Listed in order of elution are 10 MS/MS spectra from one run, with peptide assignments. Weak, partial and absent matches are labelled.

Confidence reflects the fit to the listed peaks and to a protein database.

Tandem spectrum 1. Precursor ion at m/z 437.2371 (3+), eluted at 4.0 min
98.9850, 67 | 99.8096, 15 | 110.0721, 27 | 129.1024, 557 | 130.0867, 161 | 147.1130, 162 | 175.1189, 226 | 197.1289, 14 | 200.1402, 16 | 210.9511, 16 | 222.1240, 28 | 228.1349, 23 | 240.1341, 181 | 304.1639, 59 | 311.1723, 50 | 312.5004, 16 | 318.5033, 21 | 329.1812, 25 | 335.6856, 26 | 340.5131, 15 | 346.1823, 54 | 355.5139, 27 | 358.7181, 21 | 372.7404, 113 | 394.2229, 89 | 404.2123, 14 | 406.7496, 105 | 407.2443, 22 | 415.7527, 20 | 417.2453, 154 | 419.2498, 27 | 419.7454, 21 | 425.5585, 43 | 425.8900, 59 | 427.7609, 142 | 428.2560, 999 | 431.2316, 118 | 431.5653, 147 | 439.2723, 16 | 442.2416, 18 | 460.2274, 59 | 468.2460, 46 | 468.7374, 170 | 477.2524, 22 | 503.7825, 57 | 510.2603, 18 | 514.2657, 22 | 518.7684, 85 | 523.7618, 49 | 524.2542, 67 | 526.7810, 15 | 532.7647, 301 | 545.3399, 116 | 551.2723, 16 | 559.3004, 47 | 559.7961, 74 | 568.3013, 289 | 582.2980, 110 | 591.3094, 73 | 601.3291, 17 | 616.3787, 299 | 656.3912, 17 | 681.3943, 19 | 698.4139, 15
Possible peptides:
  EIRDRHEQVK (90%)
Identified fragments:
imm. H: 110.0721
y1-H2O: 129.1024
y1-NH3: 130.0867
y1: 147.1130
b5^2+: 335.6856
y9^3+: 394.2229
b6^2+: 404.2123
precursor-H2O^3+: 431.2316
precursor-NH3^3+: 431.5653
b7-NH3^2+: 460.2274
b7^2+: 468.7374
b4: 514.2657
b8-H2O^2+: 523.7618
b8-NH3^2+: 524.2542
b8^2+: 532.7647
RHEQ internal: 551.2723
b9^2+: 582.2980
Probably co-isolated: EKAKLER/2 at m/z 437.26, with y1 175.1189, y2 304.1639, b3 329.1812, y3 417.2453, y4 545.3399, y5 616.3787

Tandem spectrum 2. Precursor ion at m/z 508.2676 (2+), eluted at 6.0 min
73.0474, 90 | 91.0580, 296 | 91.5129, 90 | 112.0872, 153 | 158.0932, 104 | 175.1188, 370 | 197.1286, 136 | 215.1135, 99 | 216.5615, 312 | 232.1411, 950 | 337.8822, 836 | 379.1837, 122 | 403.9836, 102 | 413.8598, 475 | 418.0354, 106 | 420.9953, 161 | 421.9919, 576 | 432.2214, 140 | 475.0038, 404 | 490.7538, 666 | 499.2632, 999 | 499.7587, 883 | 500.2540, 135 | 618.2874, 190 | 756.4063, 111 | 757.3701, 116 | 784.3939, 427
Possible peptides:
  QLRGEAEGR (85%)
Identified fragments:
imm. R-NH3: 112.0872
y1-NH3: 158.0932
y1: 175.1188
y2-NH3: 215.1135
y2: 232.1411
y7-NH3^2+: 379.1837
y4: 432.2214
precursor-H2O^2+: 499.2632
precursor-NH3^2+: 499.7587
y6: 618.2874
a7: 756.4063
y7-NH3: 757.3701
b7: 784.3939

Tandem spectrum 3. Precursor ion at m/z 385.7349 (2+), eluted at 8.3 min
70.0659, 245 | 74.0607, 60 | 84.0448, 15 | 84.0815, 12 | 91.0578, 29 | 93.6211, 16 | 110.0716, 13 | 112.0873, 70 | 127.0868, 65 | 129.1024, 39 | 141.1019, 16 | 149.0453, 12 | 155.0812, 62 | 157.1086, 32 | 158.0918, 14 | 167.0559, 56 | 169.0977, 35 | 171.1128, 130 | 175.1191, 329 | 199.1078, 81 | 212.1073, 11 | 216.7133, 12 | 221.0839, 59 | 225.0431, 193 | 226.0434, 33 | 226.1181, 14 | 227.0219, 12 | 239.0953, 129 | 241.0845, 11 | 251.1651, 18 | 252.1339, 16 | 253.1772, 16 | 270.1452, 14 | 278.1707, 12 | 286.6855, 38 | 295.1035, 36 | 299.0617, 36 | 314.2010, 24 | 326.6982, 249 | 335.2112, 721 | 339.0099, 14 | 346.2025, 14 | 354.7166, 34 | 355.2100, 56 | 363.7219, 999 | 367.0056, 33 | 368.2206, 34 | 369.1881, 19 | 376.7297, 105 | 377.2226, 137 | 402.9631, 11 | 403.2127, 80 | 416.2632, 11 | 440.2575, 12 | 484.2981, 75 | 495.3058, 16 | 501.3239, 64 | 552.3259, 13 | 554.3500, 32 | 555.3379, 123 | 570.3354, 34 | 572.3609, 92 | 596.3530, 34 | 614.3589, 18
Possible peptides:
  TPAGIRR (70%)
Identified fragments:
imm. P: 70.0659
a1: 74.0607
imm. R-NH3: 112.0873
PA-CO internal: 141.1019
y1-H2O: 157.1086
y1-NH3: 158.0918
PA internal: 169.0977
a2: 171.1128
y1: 175.1191
b2: 199.1078
PAG internal: 226.1181
y4^2+: 251.1651
b3-H2O: 252.1339
b3: 270.1452
y5-NH3^2+: 278.1707
y5^2+: 286.6855
y6-NH3^2+: 326.6982
y6^2+: 335.2112
precursor-H2O^2+: 376.7297
precursor-NH3^2+: 377.2226
y4-NH3: 484.2981
PAGIR internal: 495.3058
y4: 501.3239
y5-NH3: 555.3379
y5: 572.3609
b6: 596.3530

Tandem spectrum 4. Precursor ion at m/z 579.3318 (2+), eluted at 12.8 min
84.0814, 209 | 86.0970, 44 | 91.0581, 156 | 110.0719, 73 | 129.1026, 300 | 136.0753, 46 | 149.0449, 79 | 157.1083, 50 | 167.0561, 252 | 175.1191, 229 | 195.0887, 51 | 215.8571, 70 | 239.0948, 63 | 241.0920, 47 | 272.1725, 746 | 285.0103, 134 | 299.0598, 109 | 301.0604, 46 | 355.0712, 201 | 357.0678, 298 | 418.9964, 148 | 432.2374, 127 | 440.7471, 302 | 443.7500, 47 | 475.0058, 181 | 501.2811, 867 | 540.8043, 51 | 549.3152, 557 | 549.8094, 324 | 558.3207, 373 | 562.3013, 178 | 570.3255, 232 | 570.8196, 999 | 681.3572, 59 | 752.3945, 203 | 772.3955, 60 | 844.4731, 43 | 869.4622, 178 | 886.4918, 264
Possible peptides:
  RLAYRPEPR (35%)
Identified fragments:
imm. L/I: 86.0970
imm. Y: 136.0753
y1-H2O: 157.1083
y1: 175.1191
y2: 272.1725
b7^2+: 443.7500
y8^2+: 501.2811
precursor-H2O^2+: 570.3255
precursor-NH3^2+: 570.8196
b7-NH3: 869.4622
b7: 886.4918

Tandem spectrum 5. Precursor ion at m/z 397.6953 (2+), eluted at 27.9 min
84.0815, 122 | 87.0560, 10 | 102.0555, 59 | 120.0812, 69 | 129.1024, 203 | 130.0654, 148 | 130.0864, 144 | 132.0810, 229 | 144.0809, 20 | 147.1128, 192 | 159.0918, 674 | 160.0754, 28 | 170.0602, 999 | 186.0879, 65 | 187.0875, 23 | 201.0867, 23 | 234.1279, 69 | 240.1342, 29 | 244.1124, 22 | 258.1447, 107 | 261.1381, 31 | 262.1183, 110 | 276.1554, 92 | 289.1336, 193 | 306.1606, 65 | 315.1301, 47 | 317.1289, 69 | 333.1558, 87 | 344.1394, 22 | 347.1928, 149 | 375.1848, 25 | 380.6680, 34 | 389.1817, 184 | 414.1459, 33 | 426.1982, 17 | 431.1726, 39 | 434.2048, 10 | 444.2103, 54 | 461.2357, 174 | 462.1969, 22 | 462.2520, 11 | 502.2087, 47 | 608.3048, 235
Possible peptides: unidentified

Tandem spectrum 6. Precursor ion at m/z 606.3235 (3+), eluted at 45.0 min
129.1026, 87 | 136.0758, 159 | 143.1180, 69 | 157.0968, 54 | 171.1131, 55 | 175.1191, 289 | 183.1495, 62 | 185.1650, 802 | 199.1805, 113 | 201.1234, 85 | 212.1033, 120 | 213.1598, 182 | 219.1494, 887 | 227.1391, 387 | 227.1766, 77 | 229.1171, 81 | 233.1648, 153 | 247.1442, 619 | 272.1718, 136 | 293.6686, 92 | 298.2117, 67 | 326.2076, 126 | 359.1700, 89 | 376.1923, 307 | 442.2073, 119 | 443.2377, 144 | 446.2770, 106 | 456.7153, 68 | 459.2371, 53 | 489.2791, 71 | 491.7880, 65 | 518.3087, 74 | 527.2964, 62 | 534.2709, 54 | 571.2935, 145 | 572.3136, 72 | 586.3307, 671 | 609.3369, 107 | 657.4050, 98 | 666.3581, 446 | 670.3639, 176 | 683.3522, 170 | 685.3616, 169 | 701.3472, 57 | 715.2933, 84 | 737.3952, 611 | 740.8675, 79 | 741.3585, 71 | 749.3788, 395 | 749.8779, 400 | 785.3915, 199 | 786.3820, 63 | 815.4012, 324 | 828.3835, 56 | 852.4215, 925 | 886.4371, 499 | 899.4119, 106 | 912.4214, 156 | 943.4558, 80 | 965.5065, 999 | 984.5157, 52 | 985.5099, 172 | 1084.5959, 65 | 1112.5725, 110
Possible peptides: unknown

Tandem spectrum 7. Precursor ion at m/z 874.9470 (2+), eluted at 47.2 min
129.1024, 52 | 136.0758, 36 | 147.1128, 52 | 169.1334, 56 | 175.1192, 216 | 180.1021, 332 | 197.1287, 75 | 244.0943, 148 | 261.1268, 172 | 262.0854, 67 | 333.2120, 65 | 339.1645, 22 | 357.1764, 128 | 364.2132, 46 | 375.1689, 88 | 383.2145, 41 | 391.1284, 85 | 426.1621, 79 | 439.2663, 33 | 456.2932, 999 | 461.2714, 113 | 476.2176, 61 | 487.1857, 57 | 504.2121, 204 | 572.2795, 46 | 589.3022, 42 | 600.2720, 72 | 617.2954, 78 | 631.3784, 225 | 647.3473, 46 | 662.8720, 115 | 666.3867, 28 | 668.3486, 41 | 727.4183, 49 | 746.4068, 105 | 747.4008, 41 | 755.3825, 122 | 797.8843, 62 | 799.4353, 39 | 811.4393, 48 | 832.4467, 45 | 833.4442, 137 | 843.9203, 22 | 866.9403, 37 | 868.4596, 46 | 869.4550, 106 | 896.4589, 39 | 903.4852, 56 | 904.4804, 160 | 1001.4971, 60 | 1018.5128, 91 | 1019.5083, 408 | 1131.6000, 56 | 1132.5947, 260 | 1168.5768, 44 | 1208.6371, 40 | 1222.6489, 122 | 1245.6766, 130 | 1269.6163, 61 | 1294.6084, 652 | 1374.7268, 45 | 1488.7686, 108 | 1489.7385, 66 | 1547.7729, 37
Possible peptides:
  LM(ox)NELIDASNGLGASVK selected as M+1 (90%)
Identified fragments:
y1-H2O: 129.1024
y1: 147.1128
b2-CH4SO: 197.1287
b2: 261.1268
y3: 333.2120
NEL-H2O internal: 339.1645
NEL internal: 357.1764
b3: 375.1689
M(ox)NE internal: 391.1284
y5: 461.2714
a4: 476.2176
b4-NH3: 487.1857
b4: 504.2121
a5: 589.3022
b5-NH3: 600.2720
b5: 617.2954
y7: 631.3784
y9: 832.4467
y9 iso1: 833.4442
y10: 903.4852
y10 iso1: 904.4804
y11-NH3: 1001.4971
y11: 1018.5128
y11 iso1: 1019.5083
y12: 1131.6000
y12 iso1: 1132.5947
b12-H2O: 1269.6163

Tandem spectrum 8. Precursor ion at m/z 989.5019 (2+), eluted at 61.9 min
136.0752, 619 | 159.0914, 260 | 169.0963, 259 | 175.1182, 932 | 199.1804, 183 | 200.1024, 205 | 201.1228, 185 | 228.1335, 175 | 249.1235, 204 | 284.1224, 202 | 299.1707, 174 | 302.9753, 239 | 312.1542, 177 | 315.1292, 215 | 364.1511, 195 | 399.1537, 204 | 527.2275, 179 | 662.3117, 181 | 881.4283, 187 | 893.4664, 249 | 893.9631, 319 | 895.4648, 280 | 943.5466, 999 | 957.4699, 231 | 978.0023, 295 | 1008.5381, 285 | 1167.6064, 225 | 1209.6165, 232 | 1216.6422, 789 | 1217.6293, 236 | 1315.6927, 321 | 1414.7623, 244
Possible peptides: unidentified

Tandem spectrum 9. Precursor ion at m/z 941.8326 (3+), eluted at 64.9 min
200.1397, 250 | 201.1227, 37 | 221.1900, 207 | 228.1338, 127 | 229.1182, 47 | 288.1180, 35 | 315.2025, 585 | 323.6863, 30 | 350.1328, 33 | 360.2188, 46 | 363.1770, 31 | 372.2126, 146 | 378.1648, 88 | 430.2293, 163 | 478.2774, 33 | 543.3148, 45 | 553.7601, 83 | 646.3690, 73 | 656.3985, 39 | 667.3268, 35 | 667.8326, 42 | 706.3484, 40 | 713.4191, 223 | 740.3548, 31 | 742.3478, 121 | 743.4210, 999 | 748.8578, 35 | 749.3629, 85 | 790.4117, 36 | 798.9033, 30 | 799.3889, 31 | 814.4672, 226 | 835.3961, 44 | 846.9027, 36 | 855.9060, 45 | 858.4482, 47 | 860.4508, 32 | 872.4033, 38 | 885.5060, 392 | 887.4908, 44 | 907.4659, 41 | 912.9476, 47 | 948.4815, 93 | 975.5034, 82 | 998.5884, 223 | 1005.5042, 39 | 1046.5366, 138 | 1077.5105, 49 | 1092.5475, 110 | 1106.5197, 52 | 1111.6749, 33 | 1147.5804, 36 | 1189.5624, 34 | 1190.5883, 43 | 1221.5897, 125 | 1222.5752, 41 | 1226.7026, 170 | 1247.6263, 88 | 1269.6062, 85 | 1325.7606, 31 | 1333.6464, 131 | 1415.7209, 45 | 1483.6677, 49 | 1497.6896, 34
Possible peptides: not identified

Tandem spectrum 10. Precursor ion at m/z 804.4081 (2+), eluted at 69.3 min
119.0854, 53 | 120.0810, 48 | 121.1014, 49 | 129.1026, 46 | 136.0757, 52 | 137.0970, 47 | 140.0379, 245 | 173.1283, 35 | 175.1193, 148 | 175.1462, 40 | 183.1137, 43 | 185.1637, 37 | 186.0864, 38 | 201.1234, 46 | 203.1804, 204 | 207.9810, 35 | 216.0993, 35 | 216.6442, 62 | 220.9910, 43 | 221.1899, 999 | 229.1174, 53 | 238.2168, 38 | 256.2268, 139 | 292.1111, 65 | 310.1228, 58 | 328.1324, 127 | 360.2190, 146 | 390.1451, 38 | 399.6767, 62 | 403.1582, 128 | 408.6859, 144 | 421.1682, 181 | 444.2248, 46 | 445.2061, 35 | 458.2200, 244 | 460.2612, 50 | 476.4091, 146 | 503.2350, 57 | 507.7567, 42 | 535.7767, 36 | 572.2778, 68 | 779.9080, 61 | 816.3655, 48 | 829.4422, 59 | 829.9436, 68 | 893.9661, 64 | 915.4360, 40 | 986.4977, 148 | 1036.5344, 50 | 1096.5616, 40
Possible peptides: unassigned

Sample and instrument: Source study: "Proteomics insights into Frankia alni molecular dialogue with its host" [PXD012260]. organism=Frankia alni ACN14a. The sample: strain: ACN14a. Protease for the digest: trypsin. The experiment used Q Exactive as its mass spectrometer.